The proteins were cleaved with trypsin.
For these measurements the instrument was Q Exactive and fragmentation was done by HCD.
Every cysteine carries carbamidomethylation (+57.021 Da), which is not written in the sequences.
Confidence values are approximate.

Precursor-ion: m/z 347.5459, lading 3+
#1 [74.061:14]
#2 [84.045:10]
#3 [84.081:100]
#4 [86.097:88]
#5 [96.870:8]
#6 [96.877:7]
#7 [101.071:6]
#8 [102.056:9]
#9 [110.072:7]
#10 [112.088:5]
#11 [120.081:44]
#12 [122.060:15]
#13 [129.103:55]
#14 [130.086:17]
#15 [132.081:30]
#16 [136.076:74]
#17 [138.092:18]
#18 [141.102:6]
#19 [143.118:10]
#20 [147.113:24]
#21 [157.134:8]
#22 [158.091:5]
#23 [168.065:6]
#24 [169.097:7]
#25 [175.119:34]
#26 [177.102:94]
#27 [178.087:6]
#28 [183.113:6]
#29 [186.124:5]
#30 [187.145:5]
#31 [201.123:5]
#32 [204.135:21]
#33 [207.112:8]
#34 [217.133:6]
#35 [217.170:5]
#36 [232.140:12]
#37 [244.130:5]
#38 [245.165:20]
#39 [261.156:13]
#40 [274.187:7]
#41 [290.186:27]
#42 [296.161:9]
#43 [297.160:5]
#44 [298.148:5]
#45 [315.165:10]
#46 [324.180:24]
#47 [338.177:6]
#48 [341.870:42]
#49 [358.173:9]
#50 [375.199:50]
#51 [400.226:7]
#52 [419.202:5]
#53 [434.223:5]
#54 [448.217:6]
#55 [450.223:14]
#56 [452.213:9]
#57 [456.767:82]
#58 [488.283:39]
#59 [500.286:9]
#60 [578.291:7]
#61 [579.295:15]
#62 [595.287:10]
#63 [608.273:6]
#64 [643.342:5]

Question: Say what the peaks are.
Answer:
175.119	y1
643.342	y5
400.226	y6(2+)
456.767	y7(2+)
158.091	y1-NH3
341.870	p-NH3(3+)
84.045	E-H2O immonium
84.081	K-NH3 immonium
86.097	L/I immonium
102.056	E immonium
112.088	R-NH3 immonium

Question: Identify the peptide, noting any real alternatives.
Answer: KLRPELER
Reliability: confident

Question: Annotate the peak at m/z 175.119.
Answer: The annotation at m/z 175.119 is y1, which stands for the last residue (R), charge 1+.

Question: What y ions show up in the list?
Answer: y1, y5, y6 and y7.